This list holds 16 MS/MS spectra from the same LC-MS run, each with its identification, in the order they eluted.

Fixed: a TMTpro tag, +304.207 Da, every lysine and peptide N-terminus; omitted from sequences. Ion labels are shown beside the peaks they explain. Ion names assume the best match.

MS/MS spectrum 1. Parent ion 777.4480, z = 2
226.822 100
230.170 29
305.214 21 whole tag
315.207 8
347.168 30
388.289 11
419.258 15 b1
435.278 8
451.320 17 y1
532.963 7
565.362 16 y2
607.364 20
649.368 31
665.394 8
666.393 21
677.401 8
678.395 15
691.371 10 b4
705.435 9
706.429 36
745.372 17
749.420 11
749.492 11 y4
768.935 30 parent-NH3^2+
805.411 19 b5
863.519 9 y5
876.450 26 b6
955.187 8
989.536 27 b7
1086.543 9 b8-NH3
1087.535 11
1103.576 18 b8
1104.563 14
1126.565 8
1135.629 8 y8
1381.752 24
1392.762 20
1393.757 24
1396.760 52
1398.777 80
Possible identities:
  NGTNNALNK, probability 99%
Cleavages seen: 6 of 8
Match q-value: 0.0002
Protein match: Uncharacterized protein (Bd3062, Q6MIT6)
Order not fixed by the main ion series: G2-N4

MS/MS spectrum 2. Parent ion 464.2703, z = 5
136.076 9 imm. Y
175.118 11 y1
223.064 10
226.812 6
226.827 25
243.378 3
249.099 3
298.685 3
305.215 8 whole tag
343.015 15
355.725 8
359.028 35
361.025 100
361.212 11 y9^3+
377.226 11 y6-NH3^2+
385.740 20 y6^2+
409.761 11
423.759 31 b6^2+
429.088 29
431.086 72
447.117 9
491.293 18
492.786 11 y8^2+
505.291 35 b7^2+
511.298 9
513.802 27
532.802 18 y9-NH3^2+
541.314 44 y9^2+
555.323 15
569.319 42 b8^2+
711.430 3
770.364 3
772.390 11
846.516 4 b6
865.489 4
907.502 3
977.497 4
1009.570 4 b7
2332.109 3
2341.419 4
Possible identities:
  RVGGATYQVPVDVRPSRR, probability 90%
Cleavages seen: 7 of 17
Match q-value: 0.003
Protein match: Small ribosomal subunit protein uS7 (rpsG, Q6MJ12)
Order not fixed by the main ion series: R1-T6, V11-D12, V13-R17

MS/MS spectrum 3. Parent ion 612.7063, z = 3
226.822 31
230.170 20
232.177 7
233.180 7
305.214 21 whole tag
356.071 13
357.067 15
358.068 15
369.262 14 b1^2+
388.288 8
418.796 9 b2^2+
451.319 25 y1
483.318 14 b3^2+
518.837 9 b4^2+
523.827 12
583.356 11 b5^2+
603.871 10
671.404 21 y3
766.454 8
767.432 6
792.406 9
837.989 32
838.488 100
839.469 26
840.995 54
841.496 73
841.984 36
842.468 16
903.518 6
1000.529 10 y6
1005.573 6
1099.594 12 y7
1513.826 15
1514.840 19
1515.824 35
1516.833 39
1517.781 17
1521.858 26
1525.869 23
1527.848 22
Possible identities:
  KVEAEGYK, probability 90%
Cleavages seen: 6 of 7
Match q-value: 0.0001
Protein match: PepSY domain-containing protein (Bd0091, Q6MRI8)
Order not fixed by the main ion series: G6-Y7

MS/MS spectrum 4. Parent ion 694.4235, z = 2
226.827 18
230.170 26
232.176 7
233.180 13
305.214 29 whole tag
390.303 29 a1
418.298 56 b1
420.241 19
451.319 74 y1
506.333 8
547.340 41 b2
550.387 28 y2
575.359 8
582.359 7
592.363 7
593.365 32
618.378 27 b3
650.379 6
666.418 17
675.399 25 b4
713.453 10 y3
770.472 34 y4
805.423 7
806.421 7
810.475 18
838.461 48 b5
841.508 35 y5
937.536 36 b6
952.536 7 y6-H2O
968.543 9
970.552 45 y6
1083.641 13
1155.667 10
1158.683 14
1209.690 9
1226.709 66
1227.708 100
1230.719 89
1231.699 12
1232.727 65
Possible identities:
  IEAGYVK, probability 99%
Cleavages seen: 6 of 6
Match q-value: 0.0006
Protein match: Electron transfer flavoprotein-ubiquinone oxidoreductase (etf-QO, Q6MPB3)
Order not fixed by the main ion series: none

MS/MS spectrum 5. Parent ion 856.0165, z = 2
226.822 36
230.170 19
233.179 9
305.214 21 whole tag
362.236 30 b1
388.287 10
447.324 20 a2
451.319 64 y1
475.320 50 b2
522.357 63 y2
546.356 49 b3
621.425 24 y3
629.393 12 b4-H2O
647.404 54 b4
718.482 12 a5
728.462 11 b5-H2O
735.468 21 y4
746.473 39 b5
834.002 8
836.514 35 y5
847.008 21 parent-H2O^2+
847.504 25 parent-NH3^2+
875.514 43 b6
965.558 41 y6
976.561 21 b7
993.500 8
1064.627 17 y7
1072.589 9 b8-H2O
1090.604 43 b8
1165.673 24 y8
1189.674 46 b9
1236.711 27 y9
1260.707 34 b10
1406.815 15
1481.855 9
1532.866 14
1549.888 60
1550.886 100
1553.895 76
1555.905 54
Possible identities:
  GIATVETNVAK, probability 99%
Cleavages seen: 10 of 10
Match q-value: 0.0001
Protein match: MaoC family protein (maoC, Q6MPS9)
Order not fixed by the main ion series: none

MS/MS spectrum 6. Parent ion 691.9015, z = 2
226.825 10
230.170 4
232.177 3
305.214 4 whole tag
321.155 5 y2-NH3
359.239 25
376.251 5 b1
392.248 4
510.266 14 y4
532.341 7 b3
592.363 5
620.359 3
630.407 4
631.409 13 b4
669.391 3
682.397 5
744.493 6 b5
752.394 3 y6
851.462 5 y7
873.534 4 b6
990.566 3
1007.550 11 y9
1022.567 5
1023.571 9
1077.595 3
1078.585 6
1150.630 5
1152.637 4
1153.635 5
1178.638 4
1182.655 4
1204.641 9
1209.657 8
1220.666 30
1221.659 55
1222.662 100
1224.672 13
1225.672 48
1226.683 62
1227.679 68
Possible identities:
  AGVVLETAYR, probability 90%
Cleavages seen: 5 of 9
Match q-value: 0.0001
Protein match: Adventurous gliding motility protein T (aglT, Q6MPL6)
Order not fixed by the main ion series: G2-V3, T7-R10

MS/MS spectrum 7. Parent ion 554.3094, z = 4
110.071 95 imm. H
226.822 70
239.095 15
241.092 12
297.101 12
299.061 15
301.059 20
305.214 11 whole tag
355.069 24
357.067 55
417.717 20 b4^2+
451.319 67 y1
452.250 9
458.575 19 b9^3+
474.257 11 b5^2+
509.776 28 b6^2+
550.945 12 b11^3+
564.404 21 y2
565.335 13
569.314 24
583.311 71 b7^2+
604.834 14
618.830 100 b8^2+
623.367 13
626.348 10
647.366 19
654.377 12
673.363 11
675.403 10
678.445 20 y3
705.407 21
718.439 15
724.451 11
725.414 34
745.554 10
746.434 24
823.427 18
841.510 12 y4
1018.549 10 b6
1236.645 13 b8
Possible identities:
  REEDLAFAHYNLK, probability 99%
Cleavages seen: 9 of 12
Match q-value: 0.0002
Protein match: Acyl-coenzyme A dehydrogenase (Bd2174, Q6ML47)
Order not fixed by the main ion series: R1-D4

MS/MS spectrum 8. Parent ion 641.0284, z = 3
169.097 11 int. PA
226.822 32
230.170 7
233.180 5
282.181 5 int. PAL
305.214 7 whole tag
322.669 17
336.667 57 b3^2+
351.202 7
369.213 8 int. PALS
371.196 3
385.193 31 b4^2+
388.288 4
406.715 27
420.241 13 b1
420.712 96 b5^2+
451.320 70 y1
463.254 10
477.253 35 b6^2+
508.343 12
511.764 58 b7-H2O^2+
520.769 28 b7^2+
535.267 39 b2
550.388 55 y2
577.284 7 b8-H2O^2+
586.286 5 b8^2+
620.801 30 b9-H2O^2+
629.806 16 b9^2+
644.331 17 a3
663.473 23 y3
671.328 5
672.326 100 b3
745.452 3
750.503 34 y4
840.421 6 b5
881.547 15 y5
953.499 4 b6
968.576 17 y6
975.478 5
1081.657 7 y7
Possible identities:
  DDHPALSMSLVK, probability 99%
Cleavages seen: 11 of 11
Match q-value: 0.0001
Protein match: Two-component response regulator (Bd2402, Q6MKI8)
Order not fixed by the main ion series: none

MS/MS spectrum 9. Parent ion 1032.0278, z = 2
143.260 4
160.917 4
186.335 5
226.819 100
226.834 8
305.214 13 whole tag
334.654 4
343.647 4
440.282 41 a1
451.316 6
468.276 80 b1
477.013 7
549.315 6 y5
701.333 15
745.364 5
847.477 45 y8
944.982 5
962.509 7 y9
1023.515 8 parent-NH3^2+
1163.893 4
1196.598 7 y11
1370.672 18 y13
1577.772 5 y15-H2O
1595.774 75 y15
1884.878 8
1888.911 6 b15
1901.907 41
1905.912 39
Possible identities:
  YPQSSYADNALFVAGR, probability 90%
Cleavages seen: 7 of 15
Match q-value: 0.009
Protein match: Tetratricopeptide repeat-like domain-containing protein (ybgF, Q6MKC7)
Order not fixed by the main ion series: P2-Q3, Y6-A7, N9-L11, F12-G15

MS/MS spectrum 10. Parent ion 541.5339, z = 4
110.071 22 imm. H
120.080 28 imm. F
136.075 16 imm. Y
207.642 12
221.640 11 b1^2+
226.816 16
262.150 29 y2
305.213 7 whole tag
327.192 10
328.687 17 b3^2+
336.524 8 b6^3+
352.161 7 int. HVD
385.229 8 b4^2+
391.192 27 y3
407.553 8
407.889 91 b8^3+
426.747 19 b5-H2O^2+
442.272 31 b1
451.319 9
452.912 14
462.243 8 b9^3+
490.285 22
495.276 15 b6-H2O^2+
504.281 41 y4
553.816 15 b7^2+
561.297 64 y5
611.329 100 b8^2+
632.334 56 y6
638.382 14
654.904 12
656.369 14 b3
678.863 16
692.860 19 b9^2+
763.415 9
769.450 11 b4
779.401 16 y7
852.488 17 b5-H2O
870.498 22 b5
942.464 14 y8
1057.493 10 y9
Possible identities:
  HVDLTHVDYFAGIESR, probability 99%
Cleavages seen: 13 of 15
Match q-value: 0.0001
Protein match: Adenine phosphoribosyltransferase (apt, Q6MPK7)
Order not fixed by the main ion series: V2-D3, S15-R16

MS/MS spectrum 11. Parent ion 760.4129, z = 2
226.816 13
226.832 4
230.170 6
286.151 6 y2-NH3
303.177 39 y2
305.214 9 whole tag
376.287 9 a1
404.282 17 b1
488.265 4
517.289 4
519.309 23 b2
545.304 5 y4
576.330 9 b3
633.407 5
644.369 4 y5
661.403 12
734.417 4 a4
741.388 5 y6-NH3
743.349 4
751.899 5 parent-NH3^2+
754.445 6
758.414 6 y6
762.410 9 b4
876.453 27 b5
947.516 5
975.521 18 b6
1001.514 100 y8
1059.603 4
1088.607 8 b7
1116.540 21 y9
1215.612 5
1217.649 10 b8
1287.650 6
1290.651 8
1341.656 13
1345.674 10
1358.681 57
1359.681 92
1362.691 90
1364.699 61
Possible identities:
  VDGWNVLEQR, probability 99%
Cleavages seen: 8 of 9
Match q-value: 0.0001
Protein match: Glutamate-1-semialdehyde 2,1-aminomutase (hemL, Q6MHT9)
Order not fixed by the main ion series: Q9-R10

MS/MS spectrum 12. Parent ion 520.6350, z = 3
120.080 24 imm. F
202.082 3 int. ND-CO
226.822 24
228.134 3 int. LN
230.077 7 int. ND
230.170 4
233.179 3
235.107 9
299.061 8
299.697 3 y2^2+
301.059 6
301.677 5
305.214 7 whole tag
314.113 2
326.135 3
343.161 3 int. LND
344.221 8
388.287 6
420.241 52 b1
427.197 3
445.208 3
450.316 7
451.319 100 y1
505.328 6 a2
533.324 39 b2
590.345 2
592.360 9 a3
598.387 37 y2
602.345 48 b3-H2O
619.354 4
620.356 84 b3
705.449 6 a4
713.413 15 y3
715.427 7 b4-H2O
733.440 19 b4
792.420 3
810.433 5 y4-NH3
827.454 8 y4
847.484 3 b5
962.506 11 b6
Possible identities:
  DISLNDFK, probability 99%
Cleavages seen: 7 of 7
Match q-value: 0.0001
Protein match: Thioredoxin peroxidase (Bd3525, Q6MHL7)
Order not fixed by the main ion series: none

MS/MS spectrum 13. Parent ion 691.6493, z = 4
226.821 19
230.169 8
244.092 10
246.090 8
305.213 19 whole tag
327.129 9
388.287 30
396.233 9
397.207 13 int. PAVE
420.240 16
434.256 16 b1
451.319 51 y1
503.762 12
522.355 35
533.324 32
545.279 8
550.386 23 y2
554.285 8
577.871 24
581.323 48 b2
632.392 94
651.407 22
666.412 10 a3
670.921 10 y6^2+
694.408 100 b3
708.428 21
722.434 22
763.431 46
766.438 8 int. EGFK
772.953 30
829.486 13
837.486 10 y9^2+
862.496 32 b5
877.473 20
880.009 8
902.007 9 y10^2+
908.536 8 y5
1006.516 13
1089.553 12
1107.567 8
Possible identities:
  EFIPAVEEGFKEQTVK, probability 99%
Cleavages seen: 10 of 15
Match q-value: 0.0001
Protein match: Elongation factor G 2 (fusA2, Q6MP77)
Order not fixed by the main ion series: P4-A5, E8-F10, E12-T14

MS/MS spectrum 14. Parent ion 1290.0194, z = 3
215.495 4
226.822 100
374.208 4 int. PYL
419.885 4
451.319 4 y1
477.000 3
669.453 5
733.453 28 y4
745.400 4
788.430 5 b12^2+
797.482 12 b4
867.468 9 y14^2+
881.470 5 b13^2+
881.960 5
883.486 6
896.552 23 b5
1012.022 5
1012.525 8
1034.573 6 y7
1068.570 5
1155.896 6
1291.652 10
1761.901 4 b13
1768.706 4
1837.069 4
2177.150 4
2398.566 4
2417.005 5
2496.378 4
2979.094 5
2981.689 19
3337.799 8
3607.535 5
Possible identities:
  LIHEVPQQGPDGWPYLLVETGAEATEPANK, probability 90%
Cleavages seen: 8 of 29
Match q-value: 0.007
Protein match: Uncharacterized protein (Bd3740, Q6MH23)
Order not fixed by the main ion series: L1-E4, P6-G12, P14-L16, L17-E23, A24-E26, P27-N29

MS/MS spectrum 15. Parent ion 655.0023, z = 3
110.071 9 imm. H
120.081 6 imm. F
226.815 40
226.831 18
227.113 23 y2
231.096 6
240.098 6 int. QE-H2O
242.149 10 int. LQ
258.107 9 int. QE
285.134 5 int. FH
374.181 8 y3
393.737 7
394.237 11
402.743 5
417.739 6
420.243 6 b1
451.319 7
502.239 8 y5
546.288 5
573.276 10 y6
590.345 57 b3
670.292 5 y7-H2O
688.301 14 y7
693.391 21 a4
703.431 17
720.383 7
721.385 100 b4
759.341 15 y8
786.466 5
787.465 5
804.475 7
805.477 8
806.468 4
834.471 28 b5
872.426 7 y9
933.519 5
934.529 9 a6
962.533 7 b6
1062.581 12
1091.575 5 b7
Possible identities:
  DLGMLQELADAGAFHA, probability 99%
Cleavages seen: 12 of 15
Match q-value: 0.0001
Protein match: Putative RNA methylase (Bd0927, Q6MPD0)
Order not fixed by the main ion series: L2-G3, G12-A13, H15-A16

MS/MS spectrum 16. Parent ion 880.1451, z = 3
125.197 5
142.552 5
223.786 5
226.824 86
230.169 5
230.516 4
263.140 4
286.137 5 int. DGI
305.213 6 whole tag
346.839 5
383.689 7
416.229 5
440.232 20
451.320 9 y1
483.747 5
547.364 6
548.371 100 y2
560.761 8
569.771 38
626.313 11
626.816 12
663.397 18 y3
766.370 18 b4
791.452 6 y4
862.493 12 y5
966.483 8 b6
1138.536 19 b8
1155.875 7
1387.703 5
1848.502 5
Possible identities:
  M[Oxidation]ADQISDGILDAILAQDPK, probability 90%
Cleavages seen: 8 of 18
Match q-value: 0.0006
Protein match: S-adenosylmethionine synthase (metK, Q6MPK2)
Order not fixed by the main ion series: M1-Q4, I5-S6, D7-G8, I9-L14

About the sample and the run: Material from Bdellovibrio bacteriovorus HD100 was analysed. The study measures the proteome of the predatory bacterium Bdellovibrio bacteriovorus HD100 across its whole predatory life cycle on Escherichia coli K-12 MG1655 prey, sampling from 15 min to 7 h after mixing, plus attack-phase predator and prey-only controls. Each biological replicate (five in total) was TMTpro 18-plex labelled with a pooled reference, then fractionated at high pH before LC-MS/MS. Cell pellets boiled in SDS/DTT, SP3 cleanup, trypsin digestion, TMTpro 18-plex labelling with pooled reference, high-pH reversed-phase prefractionation into 9 pools, nano-LC C18 DDA on Orbitrap with HCD. Recorded for this sample: strain: HD100 and K-12 MG1655; material: cell pellet; genotype: wild type; medium: Ca/HEPES buffer. Peptides were generated by digestion with trypsin. MS instrument: Orbitrap Fusion Lumos.